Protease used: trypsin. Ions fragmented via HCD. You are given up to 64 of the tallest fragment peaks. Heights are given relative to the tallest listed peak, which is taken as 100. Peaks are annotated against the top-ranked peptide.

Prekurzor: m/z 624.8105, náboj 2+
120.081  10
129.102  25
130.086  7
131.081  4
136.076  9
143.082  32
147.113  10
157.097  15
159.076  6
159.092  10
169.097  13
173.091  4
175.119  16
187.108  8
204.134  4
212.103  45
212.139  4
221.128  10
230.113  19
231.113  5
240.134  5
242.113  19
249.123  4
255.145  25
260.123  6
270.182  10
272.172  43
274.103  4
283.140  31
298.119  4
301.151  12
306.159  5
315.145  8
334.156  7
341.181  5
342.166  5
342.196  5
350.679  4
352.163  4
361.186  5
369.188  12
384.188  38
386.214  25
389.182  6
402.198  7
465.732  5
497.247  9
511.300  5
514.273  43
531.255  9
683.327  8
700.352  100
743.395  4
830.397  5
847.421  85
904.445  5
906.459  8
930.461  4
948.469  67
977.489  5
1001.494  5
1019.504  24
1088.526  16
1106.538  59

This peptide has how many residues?
The peptide has 10 residues.

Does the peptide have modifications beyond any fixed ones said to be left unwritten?
Yes, this peptide carries carbamylation on the N-terminus.

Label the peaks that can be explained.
{"y1": 175.12, "y2": 272.17, "y3": 386.21, "y4": 514.27, "y5": 700.35, "y5²⁺": 350.68, "y6": 847.42, "y7": 948.47, "y8": 1019.50, "y9": 1106.54, "b1": 143.08, "b2": 230.11, "b3": 301.15, "b4": 402.20, "y2-NH3": 255.15, "y3-NH3": 369.19, "y4-NH3": 497.25, "y5-NH3": 683.33, "y5-NH3²⁺": 342.17, "y6-NH3": 830.40, "y7-H2O": 930.46, "y7-H2O²⁺": 465.73, "y8-H2O": 1001.49, "y9-H2O": 1088.53, "b2-H2O": 212.10, "b3-H2O": 283.14, "b4-H2O": 384.19, "b5-H2O": 531.26, "int SA-CO": 131.08, "int SA": 159.08, "int AT": 173.09, "int TF-CO": 221.13, "int TF-H2O": 231.11, "int SAT-H2O": 242.11, "int TF": 249.12, "int SAT": 260.12, "int FW-CO": 306.16, "int WQ": 315.15, "int FW": 334.16, "immonium F": 120.08, "immonium W": 159.09}

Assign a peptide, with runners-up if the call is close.
[Carbamyl]-VSATFWQNPR
P(correct): 0.99